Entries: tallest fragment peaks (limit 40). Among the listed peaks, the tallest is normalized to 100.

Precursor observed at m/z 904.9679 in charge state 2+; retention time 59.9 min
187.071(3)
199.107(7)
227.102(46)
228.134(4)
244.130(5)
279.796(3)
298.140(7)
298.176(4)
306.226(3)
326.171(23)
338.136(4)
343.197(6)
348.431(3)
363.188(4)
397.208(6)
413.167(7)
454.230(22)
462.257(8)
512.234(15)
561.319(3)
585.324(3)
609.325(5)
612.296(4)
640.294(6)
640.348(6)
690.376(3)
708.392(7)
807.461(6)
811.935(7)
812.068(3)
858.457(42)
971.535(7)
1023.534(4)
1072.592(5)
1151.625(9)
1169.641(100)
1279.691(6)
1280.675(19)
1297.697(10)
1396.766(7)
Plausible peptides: {"GEPEVQPTLPEAVVTDK": "near certain, 99%"}
Mods: none
Calculated monoisotopic mass: 1807.9204 Da
Backbone bonds with an ion: 10 of 16
Observed mass: 1807.921 Da
Ion assignments: [(187.071, "b2"), (199.107, "PT internal"), (227.102, "EP internal"), (228.134, "VQ internal"), (244.130, "y2-H2O"), (298.140, "PEA internal"), (326.171, "PEV internal"), (363.188, "y3"), (397.208, "PEAV internal"), (413.167, "b4"), (454.230, "PEVQ internal"), (462.257, "y4"), (512.234, "b5"), (561.319, "y5"), (585.324, "y11(2+)"), (609.325, "PTLPEA internal"), (612.296, "a6"), (640.294, "b6"), (640.348, "y12-H2O(2+)"), (690.376, "y13-NH3(2+)"), (811.935, "y15(2+)"), (858.457, "y8"), (971.535, "y9"), (1072.592, "y10"), (1151.625, "y11-H2O"), (1169.641, "y11"), (1279.691, "y12-H2O"), (1280.675, "y12-NH3"), (1297.697, "y12"), (1396.766, "y13")]

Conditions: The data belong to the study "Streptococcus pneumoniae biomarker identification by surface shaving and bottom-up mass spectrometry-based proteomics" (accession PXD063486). The sample analysed here came from Streptococcus pneumoniae. Sample details: strain: CCUG 17113; material: intact cells (surface-shaved peptides); medium: Columbia agar with 5% horse blood; time: 18 h (stationary phase); extract: trypsin surface shaving; method: Orbitrap Fusion Lumos, DDA. The proteins had been digested by trypsin.